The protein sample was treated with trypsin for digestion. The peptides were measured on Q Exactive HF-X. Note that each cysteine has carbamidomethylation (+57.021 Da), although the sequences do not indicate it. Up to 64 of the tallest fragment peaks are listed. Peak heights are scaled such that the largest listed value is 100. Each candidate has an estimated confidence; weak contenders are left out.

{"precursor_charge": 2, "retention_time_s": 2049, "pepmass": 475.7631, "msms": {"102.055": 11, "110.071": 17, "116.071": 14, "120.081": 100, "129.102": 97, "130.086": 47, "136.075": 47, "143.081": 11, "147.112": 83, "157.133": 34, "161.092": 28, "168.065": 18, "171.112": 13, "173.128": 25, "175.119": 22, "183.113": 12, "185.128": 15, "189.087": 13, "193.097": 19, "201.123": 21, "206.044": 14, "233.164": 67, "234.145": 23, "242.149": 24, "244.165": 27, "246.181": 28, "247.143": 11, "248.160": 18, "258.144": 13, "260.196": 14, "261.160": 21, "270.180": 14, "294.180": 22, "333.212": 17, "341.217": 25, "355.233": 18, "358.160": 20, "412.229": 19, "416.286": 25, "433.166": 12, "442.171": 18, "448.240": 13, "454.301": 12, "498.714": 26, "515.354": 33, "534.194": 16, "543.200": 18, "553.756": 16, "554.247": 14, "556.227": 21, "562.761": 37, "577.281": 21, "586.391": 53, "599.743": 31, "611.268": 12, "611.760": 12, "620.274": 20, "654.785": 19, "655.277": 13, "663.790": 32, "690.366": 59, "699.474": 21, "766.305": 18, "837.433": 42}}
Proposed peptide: IFLEDVSK, probability 99%
Mods: none; Monoisotopic mass: 949.5120 Da; Cleavages seen: 7 of 7; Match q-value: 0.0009; Measured neutral mass: 949.512 Da; Stretches of unproven order: none
Ions assigned: {"102.055": "Imm-E", "120.081": "Imm-F", "129.102": "y1-H2O", "130.086": "y1-NH3", "147.112": "y1", "233.164": "a2", "234.145": "y2", "261.160": "b2", "333.212": "y3", "358.160": "int. LED", "448.240": "y4", "577.281": "y5", "690.366": "y6", "837.433": "y7"}